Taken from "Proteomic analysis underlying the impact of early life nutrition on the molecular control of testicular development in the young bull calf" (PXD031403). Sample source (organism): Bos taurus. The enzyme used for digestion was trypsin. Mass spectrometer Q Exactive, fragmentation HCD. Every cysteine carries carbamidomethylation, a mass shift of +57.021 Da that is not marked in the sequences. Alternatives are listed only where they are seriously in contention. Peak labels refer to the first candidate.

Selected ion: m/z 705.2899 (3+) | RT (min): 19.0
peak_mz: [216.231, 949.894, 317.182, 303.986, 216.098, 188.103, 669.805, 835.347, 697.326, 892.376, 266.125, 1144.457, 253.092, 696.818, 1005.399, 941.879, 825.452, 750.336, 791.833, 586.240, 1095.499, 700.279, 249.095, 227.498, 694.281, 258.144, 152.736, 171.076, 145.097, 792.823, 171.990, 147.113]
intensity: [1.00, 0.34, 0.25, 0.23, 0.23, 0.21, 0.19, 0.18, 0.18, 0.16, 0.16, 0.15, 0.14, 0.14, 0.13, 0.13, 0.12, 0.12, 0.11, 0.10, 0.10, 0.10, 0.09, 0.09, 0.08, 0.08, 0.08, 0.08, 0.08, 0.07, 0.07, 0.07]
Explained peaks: 147.11 y1, 750.34 y6, 669.81 y11^2, 791.83 y13^2, 835.35 y14^2, 892.38 y15^2, 949.89 y16^2, 216.10 b2, 258.14 y2-18, 188.10 a2
Leading candidate: NTDNSEDSRTEDSCNLEK
How sure: 90%
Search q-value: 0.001
Source protein: Protein polybromo-1 (PBRM1, A0A3Q1LHD2)
Order taken from the database: N1-T2, E6-D7, S8-D12, S13-E17